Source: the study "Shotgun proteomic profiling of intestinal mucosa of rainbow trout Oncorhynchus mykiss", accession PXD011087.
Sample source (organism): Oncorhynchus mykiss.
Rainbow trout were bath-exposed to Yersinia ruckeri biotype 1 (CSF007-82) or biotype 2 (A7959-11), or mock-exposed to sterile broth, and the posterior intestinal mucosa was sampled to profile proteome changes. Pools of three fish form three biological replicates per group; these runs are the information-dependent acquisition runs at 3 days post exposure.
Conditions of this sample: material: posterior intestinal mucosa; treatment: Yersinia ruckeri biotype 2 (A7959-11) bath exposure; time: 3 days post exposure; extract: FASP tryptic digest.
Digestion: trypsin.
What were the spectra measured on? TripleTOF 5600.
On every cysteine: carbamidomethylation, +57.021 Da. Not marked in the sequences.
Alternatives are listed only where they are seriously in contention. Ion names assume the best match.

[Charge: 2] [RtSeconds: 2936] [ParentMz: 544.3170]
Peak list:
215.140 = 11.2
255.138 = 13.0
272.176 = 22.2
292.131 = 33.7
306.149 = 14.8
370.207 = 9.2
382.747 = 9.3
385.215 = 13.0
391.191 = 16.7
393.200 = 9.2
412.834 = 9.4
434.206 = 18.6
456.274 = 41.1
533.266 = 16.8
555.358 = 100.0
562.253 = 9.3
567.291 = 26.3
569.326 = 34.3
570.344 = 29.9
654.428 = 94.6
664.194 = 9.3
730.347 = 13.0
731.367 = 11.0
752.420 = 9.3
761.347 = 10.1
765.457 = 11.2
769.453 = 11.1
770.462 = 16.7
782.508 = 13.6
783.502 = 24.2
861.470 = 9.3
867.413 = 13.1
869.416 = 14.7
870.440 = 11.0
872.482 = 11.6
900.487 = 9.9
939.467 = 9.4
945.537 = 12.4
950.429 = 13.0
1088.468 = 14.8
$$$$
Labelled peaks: y2+ = 272.18; y5+ = 555.36; y6+ = 654.43; y8+ = 945.54; b3+ = 306.15; b4+ = 434.21; b5+ = 533.27; y7-NH3+ = 765.46
Top candidate: AAYQVVALPR (secure, 99%)
Modified residues: none | Elemental formula: C50H82N14O13 | Calculated mass: 1086.6186 Da | Precursor mass error: +0.8 ppm | Intensity explained: 37% | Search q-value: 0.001 | From protein: Reactive intermediate imine deaminase A homolog (A0A8K9WQF6) | Protein's organism: Oncorhynchus mykiss